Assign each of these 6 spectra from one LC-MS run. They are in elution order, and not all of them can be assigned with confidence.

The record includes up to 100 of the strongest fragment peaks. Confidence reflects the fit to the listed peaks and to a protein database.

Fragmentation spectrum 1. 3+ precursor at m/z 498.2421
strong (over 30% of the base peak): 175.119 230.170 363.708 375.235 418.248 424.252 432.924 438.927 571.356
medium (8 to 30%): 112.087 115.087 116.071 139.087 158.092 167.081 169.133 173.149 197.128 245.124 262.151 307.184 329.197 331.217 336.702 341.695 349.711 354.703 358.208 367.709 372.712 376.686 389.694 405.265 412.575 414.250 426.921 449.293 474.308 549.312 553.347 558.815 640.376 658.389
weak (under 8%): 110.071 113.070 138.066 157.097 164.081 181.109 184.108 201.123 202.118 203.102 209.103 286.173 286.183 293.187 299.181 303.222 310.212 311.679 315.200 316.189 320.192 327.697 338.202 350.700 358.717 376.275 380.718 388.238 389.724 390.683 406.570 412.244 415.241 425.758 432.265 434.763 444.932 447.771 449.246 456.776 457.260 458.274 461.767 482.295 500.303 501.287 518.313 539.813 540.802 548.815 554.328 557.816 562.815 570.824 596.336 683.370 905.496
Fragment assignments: 175.12 -> y1 +R, 262.15 -> y2 +S, 375.24 -> y3 +L, 474.31 -> y4 +V, 571.36 -> y5 +P, 286.18 -> y5(2+), 331.22 -> b1 +(+229.16)-T, 432.27 -> b2 +T, 158.09 -> y1-17, 245.12 -> y2-17, 358.21 -> y3-17, 553.35 -> y5-18, 554.33 -> y5-17, 640.38 -> y6-98, 501.29 -> b3-98, 329.20 -> b4-98(2+), 303.22 -> a1, 310.21 -> int PVL, 112.09 -> imm(R-17), 230.17 -> intact tag
Suggested sequence: (+229.16)-TTS(+79.97)RS(+79.97)PVLSR, good; or (+229.16)-TT(+79.97)SRS(+79.97)PVLSR, speculative
Too few site-determining ions to place the modification firmly.
Mods: a TMT 6/10/11-plex tag on the N-terminus, phosphorylation on S3 and phosphorylation on S5 | Cleavages seen: 7 of 9 | Precursor neutral mass: 1491.704 Da

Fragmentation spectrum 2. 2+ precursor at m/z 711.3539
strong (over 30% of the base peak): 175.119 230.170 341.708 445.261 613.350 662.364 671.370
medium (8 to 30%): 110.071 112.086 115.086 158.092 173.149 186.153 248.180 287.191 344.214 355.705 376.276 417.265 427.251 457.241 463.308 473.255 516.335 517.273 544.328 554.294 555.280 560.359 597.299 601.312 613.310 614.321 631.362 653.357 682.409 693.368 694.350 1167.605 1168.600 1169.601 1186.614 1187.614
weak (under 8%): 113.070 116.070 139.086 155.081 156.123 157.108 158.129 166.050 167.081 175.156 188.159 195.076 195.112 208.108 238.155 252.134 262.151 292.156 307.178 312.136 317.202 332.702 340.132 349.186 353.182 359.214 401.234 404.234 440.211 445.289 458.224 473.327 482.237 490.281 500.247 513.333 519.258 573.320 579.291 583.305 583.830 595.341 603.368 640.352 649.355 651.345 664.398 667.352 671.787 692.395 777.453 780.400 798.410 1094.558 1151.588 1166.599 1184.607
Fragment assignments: 175.12 -> y1 +R, 262.15 -> y2 +S, 517.27 -> y5 +PGT, 614.32 -> y6 +P, 287.19 -> b1 +(+229.16)-G, 344.21 -> b2 +G, 445.26 -> b3 +T, 544.33 -> b4 +V, 157.11 -> y1-18, 158.09 -> y1-17, 500.25 -> y5-17, 597.30 -> y6-17, 693.37 -> y7-18, 694.35 -> y7-17, 780.40 -> y8-98, 427.25 -> b3-18, 613.35 -> b5-98, 417.27 -> a3, 516.34 -> a4, 662.36 -> prec-98(2+), 252.13 -> int PPG, 349.19 -> int PPPG, 353.18 -> int PPGT, 440.21 -> int PPGTS, 112.09 -> imm(R-17), 230.17 -> intact tag
Suggested sequence: (+229.16)-GGTVS(+79.97)PPPGTSR, firm
Mods: a TMT 6/10/11-plex tag on the N-terminus and phosphorylation on S5 | Cleavages seen: 8 of 11 | Precursor neutral mass: 1420.693 Da

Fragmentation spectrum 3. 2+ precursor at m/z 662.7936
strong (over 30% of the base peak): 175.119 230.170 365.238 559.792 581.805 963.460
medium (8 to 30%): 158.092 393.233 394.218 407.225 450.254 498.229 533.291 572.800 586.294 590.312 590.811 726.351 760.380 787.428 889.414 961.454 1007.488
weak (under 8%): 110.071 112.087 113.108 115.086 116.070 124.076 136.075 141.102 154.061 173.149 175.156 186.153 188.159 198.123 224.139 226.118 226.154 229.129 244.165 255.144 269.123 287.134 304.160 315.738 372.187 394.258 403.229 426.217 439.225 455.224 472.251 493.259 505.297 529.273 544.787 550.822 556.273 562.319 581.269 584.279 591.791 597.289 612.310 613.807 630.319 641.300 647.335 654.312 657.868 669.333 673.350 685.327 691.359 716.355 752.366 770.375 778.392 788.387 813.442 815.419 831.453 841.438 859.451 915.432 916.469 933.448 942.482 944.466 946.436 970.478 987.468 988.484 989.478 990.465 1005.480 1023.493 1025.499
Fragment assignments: 175.12 -> y1 +R, 304.16 -> y2 +E, 403.23 -> y3 +V, 393.23 -> b1 +(+229.16)-Y, 450.25 -> b2 +G, 597.29 -> b3 +M(+15.99), 654.31 -> b4 +G, 158.09 -> y1-17, 287.13 -> y2-17, 472.25 -> y4-98, 630.32 -> y6-98, 533.29 -> b3-64, 590.31 -> b4-64, 691.36 -> b5-64, 365.24 -> a1, 613.81 -> prec-98(2+), 112.09 -> imm(R-17), 136.08 -> imm(Y), 230.17 -> intact tag
Suggested sequence: (+229.16)-YGM(+15.99)GTS(+79.97)VER, good; or (+229.16)-YGM(+15.99)GT(+79.97)SVER, speculative
Too few site-determining ions to place the modification firmly.
Mods: a TMT 6/10/11-plex tag on the N-terminus, oxidation on M3 and phosphorylation on S6 | Cleavages seen: 7 of 8 | Precursor neutral mass: 1323.573 Da

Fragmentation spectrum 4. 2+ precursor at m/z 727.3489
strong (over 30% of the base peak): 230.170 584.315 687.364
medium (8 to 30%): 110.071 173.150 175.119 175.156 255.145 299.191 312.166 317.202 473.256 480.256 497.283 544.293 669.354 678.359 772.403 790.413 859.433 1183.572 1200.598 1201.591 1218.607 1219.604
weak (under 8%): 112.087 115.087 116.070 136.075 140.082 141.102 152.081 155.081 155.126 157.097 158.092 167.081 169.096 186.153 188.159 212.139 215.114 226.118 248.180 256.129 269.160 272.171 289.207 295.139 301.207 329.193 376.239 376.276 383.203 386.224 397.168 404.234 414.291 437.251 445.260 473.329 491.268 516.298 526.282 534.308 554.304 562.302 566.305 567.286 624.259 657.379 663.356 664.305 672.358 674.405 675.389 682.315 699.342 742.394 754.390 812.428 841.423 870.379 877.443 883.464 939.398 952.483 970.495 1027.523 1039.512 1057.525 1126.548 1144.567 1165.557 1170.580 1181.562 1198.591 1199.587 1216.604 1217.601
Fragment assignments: 175.12 -> y1 +R, 272.17 -> y2 +P, 329.19 -> y3 +G, 497.28 -> y5 +PA, 584.32 -> y6 +S, 699.34 -> y7 +D, 812.43 -> y8 +L, 883.46 -> y9 +A, 970.50 -> y10 +S, 1057.53 -> y11 +S, 397.17 -> b1 +(+229.16)-S(+79.97), 870.38 -> b6, 158.09 -> y1-17, 255.15 -> y2-17, 312.17 -> y3-17, 383.20 -> y4-17, 480.26 -> y5-17, 566.31 -> y6-18, 567.29 -> y6-17, 682.32 -> y7-17, 952.48 -> y10-18, 1039.51 -> y11-18, 386.22 -> b2-98, 473.26 -> b3-98, 544.29 -> b4-98, 624.26 -> b4-18, 657.38 -> b5-98, 772.40 -> b6-98, 859.43 -> b7-98, 939.40 -> b7-18, 1027.52 -> b9-98, 678.36 -> prec-98(2+), 141.10 -> int PA-28, 155.08 -> int GP, 169.10 -> int PA, 226.12 -> int PAG, 256.13 -> int SPA, 112.09 -> imm(R-17), 230.17 -> intact tag
Suggested sequence: (+229.16)-S(+79.97)SSALDSPAGPR, fair; or (+229.16)-SS(+79.97)SALDSPAGPR, speculative; or (+229.16)-SSS(+79.97)ALDSPAGPR, speculative
Too few site-determining ions to place the modification firmly.
Precursor neutral mass: 1452.683 Da

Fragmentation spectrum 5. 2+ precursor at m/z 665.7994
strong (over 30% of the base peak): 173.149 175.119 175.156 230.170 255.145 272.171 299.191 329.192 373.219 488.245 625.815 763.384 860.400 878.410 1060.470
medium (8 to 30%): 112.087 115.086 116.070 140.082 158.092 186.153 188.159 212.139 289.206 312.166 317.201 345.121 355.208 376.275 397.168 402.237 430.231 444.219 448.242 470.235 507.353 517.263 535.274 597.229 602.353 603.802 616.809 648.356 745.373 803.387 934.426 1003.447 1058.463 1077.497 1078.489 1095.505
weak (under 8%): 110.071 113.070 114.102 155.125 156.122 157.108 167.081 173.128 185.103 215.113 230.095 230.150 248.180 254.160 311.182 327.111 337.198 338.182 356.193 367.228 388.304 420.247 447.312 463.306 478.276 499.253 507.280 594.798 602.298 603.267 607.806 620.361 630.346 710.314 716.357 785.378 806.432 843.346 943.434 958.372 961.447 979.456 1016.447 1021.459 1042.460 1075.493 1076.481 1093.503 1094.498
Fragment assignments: 175.12 -> y1 +R, 272.17 -> y2 +P, 373.22 -> y3 +T, 488.25 -> y4 +D, 603.27 -> y5 +D, 716.36 -> y6 +I, 803.39 -> y7 +S, 934.43 -> y8 +M, 397.17 -> b1 +(+229.16)-S(+79.97), 843.35 -> b5, 958.37 -> b6 +D, 157.11 -> y1-18, 158.09 -> y1-17, 254.16 -> y2-18, 255.15 -> y2-17, 355.21 -> y3-18, 356.19 -> y3-17, 470.24 -> y4-18, 785.38 -> y7-18, 430.23 -> b2-98, 517.26 -> b3-98, 597.23 -> b3-18, 630.35 -> b4-98, 710.31 -> b4-18, 745.37 -> b5-98, 860.40 -> b6-98, 961.45 -> b7-98, 616.81 -> prec-98(2+), 112.09 -> imm(R-17), 230.17 -> intact tag
Suggested sequence: (+229.16)-S(+79.97)MSIDDTPR, firm
Mods: a TMT 6/10/11-plex tag on the N-terminus and phosphorylation on S1 | Cleavages seen: 8 of 8 | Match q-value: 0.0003 | Precursor neutral mass: 1329.584 Da

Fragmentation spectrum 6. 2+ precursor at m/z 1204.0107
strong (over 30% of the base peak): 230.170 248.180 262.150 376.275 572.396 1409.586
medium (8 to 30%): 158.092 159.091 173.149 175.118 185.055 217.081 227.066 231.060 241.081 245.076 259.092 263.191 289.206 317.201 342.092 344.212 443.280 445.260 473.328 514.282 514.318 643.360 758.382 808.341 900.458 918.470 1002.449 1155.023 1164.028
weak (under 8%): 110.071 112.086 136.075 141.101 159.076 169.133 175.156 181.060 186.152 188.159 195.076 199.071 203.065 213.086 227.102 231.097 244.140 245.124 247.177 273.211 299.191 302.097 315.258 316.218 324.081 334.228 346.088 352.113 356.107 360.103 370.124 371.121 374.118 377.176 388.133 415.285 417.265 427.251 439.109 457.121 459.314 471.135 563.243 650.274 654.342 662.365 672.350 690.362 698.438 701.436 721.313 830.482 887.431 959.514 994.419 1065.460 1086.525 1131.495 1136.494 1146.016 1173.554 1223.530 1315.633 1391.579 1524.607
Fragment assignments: 175.12 -> y1 +R, 262.15 -> y2 +S, 377.18 -> y3 +D, 563.24 -> y5 +GE, 650.27 -> y6 +S, 721.31 -> y7 +A, 808.34 -> y8 +S, 994.42 -> y9 +W, 1065.46 -> y10 +A, 1136.49 -> y11 +A, 1223.53 -> y12 +S, 1409.59 -> y14 +GE, 1524.61 -> y15 +D, 317.20 -> b1 +(+229.16)-S, 445.26 -> b2 +Q, 158.09 -> y1-17, 244.14 -> y2-18, 245.12 -> y2-17, 1391.58 -> y14-18, 427.25 -> b2-18, 514.28 -> b3-98, 672.35 -> b5-98, 900.46 -> b7-98, 1086.53 -> b9-98, 1173.55 -> b10-98, 1315.63 -> b12-98, 289.21 -> a1, 417.27 -> a2, 1155.02 -> prec-98(2+), 302.10 -> int DGE, 112.09 -> imm(R-17), 159.09 -> imm(W), 230.17 -> intact tag
Suggested sequence: (+229.16)-SQS(+79.97)GTLDGESAAWSASGEDSR, fair; or (+229.16)-SQSGT(+79.97)LDGESAAWSASGEDSR, speculative
Too few site-determining ions to place the modification firmly.
Precursor neutral mass: 2406.007 Da

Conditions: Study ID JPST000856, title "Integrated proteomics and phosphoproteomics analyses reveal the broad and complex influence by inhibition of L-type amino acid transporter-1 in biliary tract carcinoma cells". In terms of species, the sample is from Homo sapiens. Digestion enzyme: trypsin. Source instrument: Q Exactive.